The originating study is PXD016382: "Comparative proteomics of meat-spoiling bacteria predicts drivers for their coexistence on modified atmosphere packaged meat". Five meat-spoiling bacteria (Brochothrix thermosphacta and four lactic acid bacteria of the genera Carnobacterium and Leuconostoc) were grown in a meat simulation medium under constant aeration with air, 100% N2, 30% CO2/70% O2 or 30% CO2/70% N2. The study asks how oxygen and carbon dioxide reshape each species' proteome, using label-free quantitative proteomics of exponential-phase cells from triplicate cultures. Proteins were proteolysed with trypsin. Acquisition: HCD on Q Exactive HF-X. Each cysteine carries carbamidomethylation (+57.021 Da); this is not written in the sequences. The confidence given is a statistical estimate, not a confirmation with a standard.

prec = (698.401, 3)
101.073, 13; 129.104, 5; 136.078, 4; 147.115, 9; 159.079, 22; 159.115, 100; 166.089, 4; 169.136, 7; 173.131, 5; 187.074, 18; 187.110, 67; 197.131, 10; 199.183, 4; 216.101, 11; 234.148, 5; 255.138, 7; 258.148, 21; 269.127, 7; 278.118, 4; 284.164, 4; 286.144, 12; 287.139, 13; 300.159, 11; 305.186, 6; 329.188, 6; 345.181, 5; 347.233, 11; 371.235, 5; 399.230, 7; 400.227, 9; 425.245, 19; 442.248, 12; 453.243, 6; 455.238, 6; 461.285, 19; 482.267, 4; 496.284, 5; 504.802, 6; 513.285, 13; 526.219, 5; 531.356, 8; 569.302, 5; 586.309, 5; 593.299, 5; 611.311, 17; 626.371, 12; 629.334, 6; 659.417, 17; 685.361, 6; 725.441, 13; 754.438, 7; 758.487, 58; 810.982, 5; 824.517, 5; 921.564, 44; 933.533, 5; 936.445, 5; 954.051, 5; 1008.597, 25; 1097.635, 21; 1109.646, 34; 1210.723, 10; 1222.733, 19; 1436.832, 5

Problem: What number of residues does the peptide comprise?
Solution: Number of residues: 21.

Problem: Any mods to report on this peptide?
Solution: None.

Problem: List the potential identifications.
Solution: SVASQLADVLTSPVVIAHASK (prob. 0.99)

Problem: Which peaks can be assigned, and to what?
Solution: 101.073 -> imm Q, 129.104 -> y1-H2O+, 147.115 -> y1+, 159.079 -> int. AS, 159.115 -> a2+, 169.136 -> int. PV-CO, 187.074 -> int. AD, 187.110 -> b2+, 197.131 -> int. PV, 216.101 -> int. SQ, 234.148 -> y2+, 258.148 -> b3+, 269.127 -> int. ASQ-H2O, 284.164 -> int. SPV, 286.144 -> int. ADV, 287.139 -> int. ASQ, 300.159 -> int. LAD, 305.186 -> y3+, 329.188 -> int. SQL, 345.181 -> b4+, 399.230 -> int. LADV, 400.227 -> int. ASQL, 442.248 -> y4+, 461.285 -> y9++, 496.284 -> y10-NH3++, 504.802 -> y10++, 513.285 -> y5+, 569.302 -> b6-NH3+, 626.371 -> y6+, 725.441 -> y7+, 754.438 -> y15++, 810.982 -> y16++, 824.517 -> y8+, 921.564 -> y9+, 954.051 -> y19++, 1008.597 -> y10+, 1109.646 -> y11+, 1222.733 -> y12+, 1436.832 -> y14+

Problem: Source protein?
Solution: Glycerol-3-phosphate dehydrogenase [NAD(P)+] (gpsA, A0A7Z8D0U1, Carnobacterium divergens), residues 87 to 107.

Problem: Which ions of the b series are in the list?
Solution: b2, b3 and b4.

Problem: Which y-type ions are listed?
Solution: y1, y2, y3, y4, y5, y6, y7, y8, y9, y10, y11, y12, y14, y15, y16 and y19.

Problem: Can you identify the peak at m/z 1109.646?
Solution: Ion y11+ is the peak at m/z 1109.646: the last 11 residues (TSPVVIAHASK), charge 1+.